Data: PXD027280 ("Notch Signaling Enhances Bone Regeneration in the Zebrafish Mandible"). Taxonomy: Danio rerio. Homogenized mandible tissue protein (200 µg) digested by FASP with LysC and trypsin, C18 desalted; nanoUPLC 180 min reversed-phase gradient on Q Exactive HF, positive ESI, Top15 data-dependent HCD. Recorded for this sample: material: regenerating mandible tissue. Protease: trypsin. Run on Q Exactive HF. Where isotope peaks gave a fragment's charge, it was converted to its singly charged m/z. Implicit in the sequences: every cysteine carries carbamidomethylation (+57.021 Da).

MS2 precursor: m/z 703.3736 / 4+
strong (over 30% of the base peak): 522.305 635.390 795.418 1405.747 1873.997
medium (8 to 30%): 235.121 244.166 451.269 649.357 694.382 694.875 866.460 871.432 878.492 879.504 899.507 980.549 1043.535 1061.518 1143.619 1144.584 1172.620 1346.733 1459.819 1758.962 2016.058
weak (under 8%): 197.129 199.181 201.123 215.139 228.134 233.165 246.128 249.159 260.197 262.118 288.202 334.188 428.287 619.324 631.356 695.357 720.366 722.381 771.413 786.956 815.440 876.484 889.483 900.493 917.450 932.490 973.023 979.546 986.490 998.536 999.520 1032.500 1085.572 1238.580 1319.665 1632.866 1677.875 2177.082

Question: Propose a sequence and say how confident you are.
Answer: PVHTTILNPHVHLIGEDAACIAYIR [confident]

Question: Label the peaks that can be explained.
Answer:
197.129	b2
215.139	int. TI
228.134	int. LN
235.121	int. PH
288.202	y2
334.188	b3
451.269	y3
522.305	y4
631.356	b6-H2O
635.390	y5
649.357	b6
786.956	b14^2+
795.418	y6
866.460	y7
876.484	b8
973.023	b18^2+
999.520	b19-H2O^2+
1238.580	y11
1346.733	b12
1405.747	precursor^2+
1459.819	b13
1758.962	b16
1873.997	b17
2016.058	b19